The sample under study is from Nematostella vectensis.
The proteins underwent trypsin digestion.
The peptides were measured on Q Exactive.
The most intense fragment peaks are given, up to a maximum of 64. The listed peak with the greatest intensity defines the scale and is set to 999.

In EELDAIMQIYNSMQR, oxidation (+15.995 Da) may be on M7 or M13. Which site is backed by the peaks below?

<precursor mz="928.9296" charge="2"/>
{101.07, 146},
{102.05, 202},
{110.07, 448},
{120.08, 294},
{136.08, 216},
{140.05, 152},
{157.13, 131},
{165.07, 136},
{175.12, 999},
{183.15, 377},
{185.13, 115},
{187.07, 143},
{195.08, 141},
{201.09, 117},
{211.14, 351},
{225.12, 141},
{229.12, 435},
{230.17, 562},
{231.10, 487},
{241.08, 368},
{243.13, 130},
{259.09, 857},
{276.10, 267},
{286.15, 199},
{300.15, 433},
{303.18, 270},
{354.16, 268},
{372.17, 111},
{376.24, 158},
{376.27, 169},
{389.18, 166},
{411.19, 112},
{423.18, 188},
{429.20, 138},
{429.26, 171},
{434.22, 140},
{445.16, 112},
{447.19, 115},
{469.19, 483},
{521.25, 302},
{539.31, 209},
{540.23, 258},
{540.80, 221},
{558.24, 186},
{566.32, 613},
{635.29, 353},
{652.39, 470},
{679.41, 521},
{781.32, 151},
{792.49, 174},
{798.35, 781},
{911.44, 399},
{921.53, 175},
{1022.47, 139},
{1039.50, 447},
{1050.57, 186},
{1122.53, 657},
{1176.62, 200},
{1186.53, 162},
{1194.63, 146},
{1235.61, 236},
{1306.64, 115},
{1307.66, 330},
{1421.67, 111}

The ion evidence from y6 at 798.35, y7 at 911.44 and y8 at 1039.50 matches a modified M7 and not a modification on M13. Modification site M7, peptide EELDAIM[Oxidation]QIYNSMQR.

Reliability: 0.99
Peak assignments: 175.12 (y1); 303.18 (y2); 434.22 (y3); 521.25 (y4); 635.29 (y5); 798.35 (y6); 911.44 (y7); 1039.50 (y8); 1186.53 (y9); 259.09 (b2); 372.17 (b3); 558.24 (b5); 286.15 (y2-NH3); 781.32 (y6-NH3); 1022.47 (y8-NH3); 1122.53 (y9-CH4SO); 1235.61 (y10-CH4SO); 1306.64 (y11-CH4SO); 1421.67 (y12-CH4SO); 241.08 (b2-H2O); 354.16 (b3-H2O); 469.19 (b4-H2O); 540.23 (b5-H2O); 102.05 (a1); 231.10 (a2); 157.13 (internal AI-CO); 185.13 (internal AI); 187.07 (internal DA); 225.12 (internal EL-H2O); 229.12 (internal LD); 243.13 (internal EL); 276.10 (internal M[Oxidation]Q); 300.15 (internal LDA); 389.18 (internal IM[Oxidation]Q); 429.20 (internal ELDA); 447.19 (internal DAIM[Oxidation]); 101.07 (Q immonium); 136.08 (Y immonium)